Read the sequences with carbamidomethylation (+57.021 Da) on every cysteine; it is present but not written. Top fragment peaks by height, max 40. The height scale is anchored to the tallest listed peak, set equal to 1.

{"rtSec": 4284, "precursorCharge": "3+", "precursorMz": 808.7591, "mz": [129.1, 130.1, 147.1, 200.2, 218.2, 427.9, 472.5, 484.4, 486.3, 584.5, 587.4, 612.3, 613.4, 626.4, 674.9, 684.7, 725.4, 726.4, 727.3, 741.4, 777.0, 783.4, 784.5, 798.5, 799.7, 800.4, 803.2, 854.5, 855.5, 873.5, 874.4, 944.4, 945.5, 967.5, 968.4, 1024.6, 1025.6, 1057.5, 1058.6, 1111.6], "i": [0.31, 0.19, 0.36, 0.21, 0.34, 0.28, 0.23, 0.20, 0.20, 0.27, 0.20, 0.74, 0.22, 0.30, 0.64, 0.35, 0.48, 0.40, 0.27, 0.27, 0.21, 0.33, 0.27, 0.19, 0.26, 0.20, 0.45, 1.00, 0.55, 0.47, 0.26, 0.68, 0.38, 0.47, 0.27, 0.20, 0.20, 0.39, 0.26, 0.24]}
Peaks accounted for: [(129.1, "y1-H2O or b2++"), (147.1, "y1"), (200.2, "y2-H2O"), (218.2, "y2"), (427.9, "b7++"), (484.4, "b8++"), (612.3, "y5 or b5"), (684.7, "b12++"), (725.4, "b6"), (741.4, "b13++"), (854.5, "b7"), (855.5, "b7 iso1"), (873.5, "y7"), (874.4, "y7 iso1"), (944.4, "y8"), (945.5, "y8 iso1"), (967.5, "b8"), (968.4, "b8 iso1"), (1024.6, "b9"), (1057.5, "y9"), (1058.6, "y9 iso1"), (1111.6, "b10")]
Peptide call: VRDQLLEIGSQQLAFNHQEAK (0.99)
Theoretical neutral mass: 2423.2557 Da
Mass error: -0.1 ppm
Explained intensity: 63%
Precursor neutral mass: 2423.255 Da
Order not shown by the fragments: V1-L6, F15-E19

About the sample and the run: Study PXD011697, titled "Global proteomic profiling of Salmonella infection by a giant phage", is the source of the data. Sample conditions: organism: Salmonella enterica serovar Typhimurium; material: cells; medium: M9CA medium with glucose. Protein cleavage by trypsin. Instrument for these spectra: Orbitrap Fusion Lumos. Fragments were measured at unit resolution, so match them within 0.5 m/z.